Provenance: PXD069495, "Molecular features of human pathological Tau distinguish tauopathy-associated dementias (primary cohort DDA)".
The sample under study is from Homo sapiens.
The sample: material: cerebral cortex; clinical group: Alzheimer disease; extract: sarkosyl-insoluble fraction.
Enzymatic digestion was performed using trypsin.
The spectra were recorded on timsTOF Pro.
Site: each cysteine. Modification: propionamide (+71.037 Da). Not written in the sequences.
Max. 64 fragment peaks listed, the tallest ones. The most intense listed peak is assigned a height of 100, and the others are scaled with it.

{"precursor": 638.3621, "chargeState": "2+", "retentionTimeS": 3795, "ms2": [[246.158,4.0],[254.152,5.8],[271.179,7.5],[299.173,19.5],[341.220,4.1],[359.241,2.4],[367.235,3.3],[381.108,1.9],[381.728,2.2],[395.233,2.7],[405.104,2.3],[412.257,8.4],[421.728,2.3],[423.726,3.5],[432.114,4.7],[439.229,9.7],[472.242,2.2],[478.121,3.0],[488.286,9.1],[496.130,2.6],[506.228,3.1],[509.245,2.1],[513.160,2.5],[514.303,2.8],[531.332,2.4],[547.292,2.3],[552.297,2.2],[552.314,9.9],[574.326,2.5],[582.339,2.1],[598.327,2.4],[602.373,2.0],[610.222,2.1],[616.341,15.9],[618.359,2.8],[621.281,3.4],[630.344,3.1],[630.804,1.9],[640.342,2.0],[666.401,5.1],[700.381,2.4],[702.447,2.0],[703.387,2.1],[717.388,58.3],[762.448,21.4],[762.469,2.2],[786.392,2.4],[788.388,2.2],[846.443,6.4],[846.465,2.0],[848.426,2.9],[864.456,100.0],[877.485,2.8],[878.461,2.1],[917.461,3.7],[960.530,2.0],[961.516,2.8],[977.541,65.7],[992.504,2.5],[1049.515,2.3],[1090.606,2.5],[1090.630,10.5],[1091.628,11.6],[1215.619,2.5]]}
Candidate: ANILFTQELAR
Match confidence: 99%
Modifications: none
Precursor error: +8.9 ppm
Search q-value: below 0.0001
Species: Homo sapiens
Observed mass: 1274.710 Da
Cleavage: one end was not made by the enzyme
Labelled peaks: y2 at 246.158, a3 at 271.179, b3 at 299.173, internal NIL at 341.220, y3 at 359.241, b4-NH3 at 395.233, b4 at 412.257, y7-H2O++ at 423.726, internal TQEL at 472.242, y4 at 488.286, internal FTQE at 506.228, y5-H2O at 598.327, y5 at 616.341, y6 at 717.388, y7-H2O at 846.443, y7 at 864.456, b8 at 917.461, y8-NH3 at 960.530, y8 at 977.541, y9 at 1090.630, y9 isotope at 1091.628